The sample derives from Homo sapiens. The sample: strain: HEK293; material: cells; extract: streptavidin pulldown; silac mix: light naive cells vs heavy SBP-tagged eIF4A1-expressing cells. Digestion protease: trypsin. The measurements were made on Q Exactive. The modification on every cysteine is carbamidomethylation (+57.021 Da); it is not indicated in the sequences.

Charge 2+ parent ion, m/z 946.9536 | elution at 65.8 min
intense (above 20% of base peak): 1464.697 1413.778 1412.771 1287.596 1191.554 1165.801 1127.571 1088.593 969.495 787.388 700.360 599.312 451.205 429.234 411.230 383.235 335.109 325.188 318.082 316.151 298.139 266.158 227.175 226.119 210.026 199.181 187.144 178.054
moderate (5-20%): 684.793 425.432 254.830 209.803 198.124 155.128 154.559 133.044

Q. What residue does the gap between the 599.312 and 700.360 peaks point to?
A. Gap: 101.048 | Match: threonine (T) | Residue mass: 101.048

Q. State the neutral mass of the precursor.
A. First m/z − 1.00728, then × 2: 1891.893 Da.

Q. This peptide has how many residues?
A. 17 residues long.

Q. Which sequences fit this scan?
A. LLSDLCGTVM(+15.99)STTDVEK(+8.01)
Confidence: high, 99%

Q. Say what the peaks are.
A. 133.044 immonium C(cam), 155.128 y1, 199.181 a2, 227.175 b2, 266.158 y2-H2O, 298.139 LSD-H2O internal, 316.151 LSD internal, 383.235 y3, 411.230 b4-H2O, 429.234 b4, 599.312 y5, 700.360 y6, 787.388 y7, 969.495 y9-CH4SO, 1127.571 y11-CH4SO, 1191.554 y11, 1287.596 y12-CH4SO, 1464.697 y13

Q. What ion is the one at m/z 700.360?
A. m/z 700.360 is y6: the last 6 residues (TTDVEK), charge 1+.

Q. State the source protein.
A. Programmed cell death protein 4 (PDCD4, Q53EL6), residues 222 to 238.